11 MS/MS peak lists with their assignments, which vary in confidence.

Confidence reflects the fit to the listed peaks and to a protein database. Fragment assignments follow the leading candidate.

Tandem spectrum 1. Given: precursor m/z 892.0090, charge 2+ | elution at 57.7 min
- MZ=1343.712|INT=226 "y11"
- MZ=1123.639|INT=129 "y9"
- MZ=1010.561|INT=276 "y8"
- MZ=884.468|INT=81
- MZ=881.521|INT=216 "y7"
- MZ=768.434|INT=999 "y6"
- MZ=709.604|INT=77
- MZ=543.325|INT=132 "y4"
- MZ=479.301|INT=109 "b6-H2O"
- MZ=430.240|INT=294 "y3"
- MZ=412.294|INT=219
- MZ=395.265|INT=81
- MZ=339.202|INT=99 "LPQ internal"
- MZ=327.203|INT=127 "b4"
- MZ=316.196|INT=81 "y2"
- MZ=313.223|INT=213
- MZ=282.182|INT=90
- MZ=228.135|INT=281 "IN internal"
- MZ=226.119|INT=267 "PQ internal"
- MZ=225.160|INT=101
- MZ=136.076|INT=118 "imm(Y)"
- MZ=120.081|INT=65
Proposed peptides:
1. VGLGLGYLELPQINYK(+6.02) [almost certain, 99%]

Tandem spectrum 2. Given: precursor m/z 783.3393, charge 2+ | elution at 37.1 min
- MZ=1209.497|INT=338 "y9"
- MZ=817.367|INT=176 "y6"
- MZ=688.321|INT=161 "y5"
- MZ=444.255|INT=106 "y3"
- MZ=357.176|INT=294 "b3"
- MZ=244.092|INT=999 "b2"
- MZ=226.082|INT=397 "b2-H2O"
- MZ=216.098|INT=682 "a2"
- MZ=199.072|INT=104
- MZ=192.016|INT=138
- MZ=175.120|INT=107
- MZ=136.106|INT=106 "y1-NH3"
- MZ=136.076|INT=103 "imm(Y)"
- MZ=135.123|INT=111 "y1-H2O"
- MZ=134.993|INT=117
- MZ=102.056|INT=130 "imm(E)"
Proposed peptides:
1. NEIDNYEEDYQK(+6.02) [highly likely, 90%]

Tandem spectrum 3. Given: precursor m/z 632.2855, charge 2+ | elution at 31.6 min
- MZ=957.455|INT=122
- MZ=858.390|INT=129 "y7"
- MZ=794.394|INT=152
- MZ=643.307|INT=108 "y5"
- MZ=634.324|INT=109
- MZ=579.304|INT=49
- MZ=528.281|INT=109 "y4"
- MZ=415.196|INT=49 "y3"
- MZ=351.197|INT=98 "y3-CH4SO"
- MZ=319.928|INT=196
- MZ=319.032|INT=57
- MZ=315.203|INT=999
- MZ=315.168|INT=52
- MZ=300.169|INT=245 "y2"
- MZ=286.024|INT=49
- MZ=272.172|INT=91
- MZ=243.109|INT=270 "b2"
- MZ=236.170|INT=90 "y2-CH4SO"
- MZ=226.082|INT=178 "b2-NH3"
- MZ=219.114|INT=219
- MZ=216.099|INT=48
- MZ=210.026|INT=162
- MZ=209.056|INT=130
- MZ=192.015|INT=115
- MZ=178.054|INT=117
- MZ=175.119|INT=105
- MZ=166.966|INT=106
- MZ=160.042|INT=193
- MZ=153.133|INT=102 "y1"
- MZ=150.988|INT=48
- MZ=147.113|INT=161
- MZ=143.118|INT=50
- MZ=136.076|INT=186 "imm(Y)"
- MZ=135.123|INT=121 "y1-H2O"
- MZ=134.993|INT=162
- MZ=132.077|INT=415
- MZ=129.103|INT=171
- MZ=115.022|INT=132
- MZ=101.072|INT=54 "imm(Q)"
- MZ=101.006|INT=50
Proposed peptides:
1. NQYSQDLDM(+15.99)K(+6.02) [almost certain, 99%]

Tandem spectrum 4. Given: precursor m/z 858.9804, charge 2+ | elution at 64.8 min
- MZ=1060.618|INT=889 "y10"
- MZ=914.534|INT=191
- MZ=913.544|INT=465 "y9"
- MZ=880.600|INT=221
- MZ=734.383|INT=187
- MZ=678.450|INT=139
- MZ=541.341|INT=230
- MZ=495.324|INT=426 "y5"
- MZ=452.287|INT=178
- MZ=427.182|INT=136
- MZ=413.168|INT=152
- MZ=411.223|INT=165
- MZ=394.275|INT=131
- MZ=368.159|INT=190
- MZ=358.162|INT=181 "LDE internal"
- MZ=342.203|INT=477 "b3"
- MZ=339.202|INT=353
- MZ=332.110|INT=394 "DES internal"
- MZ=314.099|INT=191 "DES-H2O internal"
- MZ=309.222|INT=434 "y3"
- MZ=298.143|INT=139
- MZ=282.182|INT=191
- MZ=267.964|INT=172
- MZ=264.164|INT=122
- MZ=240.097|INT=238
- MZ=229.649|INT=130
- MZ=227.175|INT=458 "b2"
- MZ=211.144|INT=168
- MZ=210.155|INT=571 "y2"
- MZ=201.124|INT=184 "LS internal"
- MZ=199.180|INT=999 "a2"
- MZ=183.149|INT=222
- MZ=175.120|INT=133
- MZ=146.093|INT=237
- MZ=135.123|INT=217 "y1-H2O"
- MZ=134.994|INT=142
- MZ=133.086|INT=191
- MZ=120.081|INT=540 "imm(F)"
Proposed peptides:
1. LLDESVFSAFLSVVGK(+6.02) [highly likely, 90%]

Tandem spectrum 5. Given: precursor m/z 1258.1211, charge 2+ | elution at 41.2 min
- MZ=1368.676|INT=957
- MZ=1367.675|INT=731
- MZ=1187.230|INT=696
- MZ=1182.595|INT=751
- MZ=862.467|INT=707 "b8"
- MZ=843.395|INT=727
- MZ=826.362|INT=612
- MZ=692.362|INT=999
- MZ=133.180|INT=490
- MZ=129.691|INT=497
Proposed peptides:
1. KAEGYTVIGVEQTAQSSDLAQ(+0.98)YR [less likely, 10%]
2. KAEGYTVIGVEQTAQ(+0.98)SSDLAQYR [less likely, 10%]
3. KAEGYTVIGVEQTAQSSDLAQYR via the M+1 peak [less likely, 10%]
4. KAEGYTVIGVEQ(+0.98)TAQSSDLAQYR [less likely, 10%]
5. anything else [about even, 60%]

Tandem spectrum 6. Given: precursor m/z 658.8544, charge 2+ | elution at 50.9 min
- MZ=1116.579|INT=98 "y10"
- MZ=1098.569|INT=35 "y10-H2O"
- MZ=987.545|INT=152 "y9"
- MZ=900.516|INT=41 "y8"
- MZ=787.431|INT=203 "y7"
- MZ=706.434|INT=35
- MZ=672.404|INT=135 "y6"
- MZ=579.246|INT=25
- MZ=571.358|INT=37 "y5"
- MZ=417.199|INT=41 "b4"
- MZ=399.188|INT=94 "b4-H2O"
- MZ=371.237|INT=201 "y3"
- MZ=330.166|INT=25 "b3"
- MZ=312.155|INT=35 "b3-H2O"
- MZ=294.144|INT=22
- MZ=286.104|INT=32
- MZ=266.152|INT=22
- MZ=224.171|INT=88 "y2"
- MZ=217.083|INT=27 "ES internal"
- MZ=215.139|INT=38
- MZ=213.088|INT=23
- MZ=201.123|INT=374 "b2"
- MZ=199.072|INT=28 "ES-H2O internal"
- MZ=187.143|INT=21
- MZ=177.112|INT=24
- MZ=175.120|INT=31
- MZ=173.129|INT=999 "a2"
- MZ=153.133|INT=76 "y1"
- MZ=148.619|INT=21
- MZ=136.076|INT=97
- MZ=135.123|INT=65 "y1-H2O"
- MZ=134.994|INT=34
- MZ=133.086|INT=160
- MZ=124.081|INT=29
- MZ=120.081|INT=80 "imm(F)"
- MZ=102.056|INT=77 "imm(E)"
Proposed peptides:
1. SLESLDTSLFAK(+6.02) [almost certain, 99%]

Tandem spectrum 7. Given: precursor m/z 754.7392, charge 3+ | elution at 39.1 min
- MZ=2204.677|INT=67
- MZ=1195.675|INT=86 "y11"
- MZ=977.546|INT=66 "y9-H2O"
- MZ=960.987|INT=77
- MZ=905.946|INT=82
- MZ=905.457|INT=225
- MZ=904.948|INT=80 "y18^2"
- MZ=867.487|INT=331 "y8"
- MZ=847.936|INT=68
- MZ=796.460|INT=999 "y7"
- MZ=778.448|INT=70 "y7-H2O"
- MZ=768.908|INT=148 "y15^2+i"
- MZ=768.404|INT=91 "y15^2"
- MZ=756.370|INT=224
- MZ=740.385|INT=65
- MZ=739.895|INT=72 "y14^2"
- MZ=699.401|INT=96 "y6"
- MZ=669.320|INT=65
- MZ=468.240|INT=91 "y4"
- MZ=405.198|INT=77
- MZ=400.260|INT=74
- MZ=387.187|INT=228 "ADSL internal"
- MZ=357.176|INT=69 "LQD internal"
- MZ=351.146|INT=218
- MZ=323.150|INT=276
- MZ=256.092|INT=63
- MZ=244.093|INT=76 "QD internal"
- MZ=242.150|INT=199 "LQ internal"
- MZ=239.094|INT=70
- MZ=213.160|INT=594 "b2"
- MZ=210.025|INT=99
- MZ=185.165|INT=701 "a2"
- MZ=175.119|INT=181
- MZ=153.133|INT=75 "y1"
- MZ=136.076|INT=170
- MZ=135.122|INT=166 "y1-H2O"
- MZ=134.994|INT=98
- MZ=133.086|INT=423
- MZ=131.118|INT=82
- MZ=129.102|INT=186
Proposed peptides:
1. VILQDSAGPADSLQAPPK(+6.02)GEEK(+6.02) [highly likely, 90%]

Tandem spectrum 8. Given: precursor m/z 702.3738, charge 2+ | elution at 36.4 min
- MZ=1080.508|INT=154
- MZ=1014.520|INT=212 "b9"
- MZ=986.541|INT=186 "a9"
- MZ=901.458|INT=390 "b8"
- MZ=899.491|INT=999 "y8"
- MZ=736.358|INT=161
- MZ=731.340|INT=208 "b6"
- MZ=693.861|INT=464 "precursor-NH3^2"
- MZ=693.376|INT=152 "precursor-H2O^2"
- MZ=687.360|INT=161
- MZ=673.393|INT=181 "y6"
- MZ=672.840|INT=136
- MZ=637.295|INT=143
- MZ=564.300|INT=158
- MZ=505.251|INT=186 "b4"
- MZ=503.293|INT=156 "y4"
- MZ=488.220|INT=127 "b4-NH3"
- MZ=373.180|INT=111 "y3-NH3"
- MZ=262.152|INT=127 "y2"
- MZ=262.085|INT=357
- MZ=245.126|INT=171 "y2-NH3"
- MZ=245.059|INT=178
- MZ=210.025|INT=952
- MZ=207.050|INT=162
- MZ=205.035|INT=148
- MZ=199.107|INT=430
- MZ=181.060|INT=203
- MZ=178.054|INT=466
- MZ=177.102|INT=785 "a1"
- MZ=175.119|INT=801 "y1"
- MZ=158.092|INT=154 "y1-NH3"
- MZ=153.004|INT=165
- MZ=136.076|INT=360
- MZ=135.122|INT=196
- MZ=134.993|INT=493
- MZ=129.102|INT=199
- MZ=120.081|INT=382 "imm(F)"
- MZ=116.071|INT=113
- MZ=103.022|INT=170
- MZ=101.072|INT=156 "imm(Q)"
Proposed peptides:
1. (+57.02)-FGSRPEAVIQSR [more likely than not, 70%]
2. anything else [less likely, 30%]

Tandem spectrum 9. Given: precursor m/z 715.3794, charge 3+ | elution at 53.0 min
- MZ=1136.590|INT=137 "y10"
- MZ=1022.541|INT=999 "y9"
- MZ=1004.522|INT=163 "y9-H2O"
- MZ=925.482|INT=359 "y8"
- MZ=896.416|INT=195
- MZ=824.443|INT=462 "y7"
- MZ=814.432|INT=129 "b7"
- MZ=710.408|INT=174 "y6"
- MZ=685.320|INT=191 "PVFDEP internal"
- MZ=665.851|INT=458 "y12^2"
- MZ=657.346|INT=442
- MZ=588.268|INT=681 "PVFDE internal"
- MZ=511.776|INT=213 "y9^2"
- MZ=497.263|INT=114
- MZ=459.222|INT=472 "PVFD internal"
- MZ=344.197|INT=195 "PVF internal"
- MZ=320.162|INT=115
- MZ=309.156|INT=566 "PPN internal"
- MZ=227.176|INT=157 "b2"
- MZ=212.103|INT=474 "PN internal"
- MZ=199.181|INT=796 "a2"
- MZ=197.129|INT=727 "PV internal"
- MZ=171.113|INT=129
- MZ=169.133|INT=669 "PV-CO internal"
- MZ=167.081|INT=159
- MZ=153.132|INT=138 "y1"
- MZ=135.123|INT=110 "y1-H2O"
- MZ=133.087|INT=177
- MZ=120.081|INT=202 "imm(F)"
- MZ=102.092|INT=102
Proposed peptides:
1. ILPVFDEPPNPTNVEESLK(+6.02) [highly likely, 90%]

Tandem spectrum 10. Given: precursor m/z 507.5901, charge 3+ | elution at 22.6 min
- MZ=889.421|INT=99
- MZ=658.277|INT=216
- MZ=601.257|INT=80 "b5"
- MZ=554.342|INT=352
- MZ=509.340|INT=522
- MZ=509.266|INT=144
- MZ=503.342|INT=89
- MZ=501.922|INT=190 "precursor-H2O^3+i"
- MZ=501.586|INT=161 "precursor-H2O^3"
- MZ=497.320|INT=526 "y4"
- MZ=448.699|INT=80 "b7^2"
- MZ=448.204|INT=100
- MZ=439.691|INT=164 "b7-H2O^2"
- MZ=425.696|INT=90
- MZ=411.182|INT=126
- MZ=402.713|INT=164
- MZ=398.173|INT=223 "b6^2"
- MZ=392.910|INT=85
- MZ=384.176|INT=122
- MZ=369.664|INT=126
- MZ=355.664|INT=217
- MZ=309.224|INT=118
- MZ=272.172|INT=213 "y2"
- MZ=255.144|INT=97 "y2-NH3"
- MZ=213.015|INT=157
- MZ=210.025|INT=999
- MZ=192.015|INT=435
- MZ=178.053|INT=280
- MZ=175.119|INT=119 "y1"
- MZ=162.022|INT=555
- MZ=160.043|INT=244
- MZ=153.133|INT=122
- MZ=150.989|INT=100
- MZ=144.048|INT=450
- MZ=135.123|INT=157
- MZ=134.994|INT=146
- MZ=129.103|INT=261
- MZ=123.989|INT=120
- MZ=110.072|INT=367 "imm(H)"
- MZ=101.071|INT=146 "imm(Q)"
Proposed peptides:
1. ADREEH(+57.02)TQPKPR [less likely, 35%]
2. ADRE(+57.02)EHTQPKPR [less likely, 10%]
3. ADREE(+57.02)HTQPKPR [less likely, 10%]
4. AD(+57.02)REEHTQPKPR [less likely, 5%]
5. anything else [about even, 40%]

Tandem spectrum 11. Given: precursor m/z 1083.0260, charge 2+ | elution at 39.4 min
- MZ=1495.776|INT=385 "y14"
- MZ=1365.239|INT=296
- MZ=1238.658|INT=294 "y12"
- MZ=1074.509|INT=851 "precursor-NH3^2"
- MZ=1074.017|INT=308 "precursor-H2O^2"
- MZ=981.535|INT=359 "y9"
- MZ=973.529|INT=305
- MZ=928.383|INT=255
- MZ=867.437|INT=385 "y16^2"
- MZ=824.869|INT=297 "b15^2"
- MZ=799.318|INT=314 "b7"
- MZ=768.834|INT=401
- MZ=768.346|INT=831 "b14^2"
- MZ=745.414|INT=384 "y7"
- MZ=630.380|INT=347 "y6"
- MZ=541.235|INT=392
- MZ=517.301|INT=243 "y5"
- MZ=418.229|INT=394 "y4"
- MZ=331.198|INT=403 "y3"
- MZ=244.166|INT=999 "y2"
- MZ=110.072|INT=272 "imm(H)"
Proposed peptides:
1. SEQSHTEQSGIHVDLVSSPK [almost certain, 99%]

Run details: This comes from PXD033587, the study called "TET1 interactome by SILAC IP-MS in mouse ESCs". Origin (species): Mus musculus. Conditions of this sample: material: embryonic stem cells; silac mix: Tet1 FLAG IP (light) vs empty vector IP (heavy). The enzyme used for digestion was trypsin. Note that the data were acquired on LTQ Orbitrap Velos with HCD fragmentation.